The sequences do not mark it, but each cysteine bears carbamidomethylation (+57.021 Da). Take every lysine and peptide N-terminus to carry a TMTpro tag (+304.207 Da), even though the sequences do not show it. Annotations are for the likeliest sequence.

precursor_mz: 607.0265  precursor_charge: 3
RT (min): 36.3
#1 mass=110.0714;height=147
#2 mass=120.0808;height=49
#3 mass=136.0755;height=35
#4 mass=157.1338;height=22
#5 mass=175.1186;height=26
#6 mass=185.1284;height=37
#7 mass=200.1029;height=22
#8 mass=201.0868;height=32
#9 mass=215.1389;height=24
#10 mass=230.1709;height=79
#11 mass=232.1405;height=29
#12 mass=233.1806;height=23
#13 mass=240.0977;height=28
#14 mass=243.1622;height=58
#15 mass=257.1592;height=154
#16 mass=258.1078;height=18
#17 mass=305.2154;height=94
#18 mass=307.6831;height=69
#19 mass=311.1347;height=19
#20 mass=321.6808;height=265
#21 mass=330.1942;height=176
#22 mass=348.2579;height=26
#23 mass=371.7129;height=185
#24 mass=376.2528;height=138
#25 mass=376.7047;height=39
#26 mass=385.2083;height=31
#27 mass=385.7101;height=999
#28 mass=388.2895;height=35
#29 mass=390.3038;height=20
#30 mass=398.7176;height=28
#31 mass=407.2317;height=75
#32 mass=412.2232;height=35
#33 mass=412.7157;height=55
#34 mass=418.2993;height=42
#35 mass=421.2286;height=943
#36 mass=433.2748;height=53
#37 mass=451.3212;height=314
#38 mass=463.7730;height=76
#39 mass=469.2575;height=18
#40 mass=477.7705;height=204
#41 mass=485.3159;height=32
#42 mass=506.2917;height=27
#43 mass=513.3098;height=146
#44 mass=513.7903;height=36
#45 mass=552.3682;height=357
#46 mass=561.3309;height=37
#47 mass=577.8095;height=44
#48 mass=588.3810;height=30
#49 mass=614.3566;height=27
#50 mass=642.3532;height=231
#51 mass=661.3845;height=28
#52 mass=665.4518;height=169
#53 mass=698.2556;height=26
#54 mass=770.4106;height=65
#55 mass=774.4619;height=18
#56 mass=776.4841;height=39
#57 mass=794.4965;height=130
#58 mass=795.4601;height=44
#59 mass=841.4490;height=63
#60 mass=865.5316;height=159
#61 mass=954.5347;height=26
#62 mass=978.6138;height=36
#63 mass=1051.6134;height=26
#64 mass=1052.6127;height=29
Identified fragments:
imm(H)	110.0714
int(AL-CO)	157.1338
int(AL)	185.1284
int(QA)	200.1029
int(AE)	201.0868
int(LT)	215.1389
int(EQ-H2O)	240.0977
b2²⁺	257.1592
int(EQ)	258.1078
tag ion	305.2154
b3²⁺	321.6808
a1	348.2579
b1	376.2528
b4-H2O²⁺	376.7047
int(ALAE)	385.2083
b4²⁺	385.7101
b5-H2O²⁺	412.2232
b5-NH3²⁺	412.7157
b5²⁺	421.2286
y1	451.3212
b6-NH3²⁺	469.2575
b6²⁺	477.7705
a2	485.3159
b2	513.3098
y2	552.3682
b8²⁺	577.8095
a3	614.3566
b3	642.3532
y3	665.4518
b4	770.4106
y4-H2O	776.4841
y4	794.4965
b5	841.4490
y5	865.5316
b6	954.5347
y6	978.6138
Candidates:
* AHEQALAELTK - 99%
Modifications: only the fixed ones
Formula: C68[13C]14H137N17[15N]4O24
Intensity explained: 79%
Backbone bonds with an ion: 10 of 10
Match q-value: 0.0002
Order taken from the database: none

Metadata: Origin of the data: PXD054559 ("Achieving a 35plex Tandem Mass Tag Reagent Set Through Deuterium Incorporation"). Organism(s): Homo sapiens. The study extends TMTpro isobaric tagging to a 35-plex set by adding deuterium-containing reporter variants, normalising non-deuterated and deuterated channels as separate sub-plexes joined by a bridge channel. The approach was applied to compare protein expression between human cell lines and to a cysteine chemoproteomics experiment for compounds binding Pin1 cysteine-113. The sample: material: cells. Enzymatic digestion was performed using trypsin. For these spectra the fragmentation method was HCD.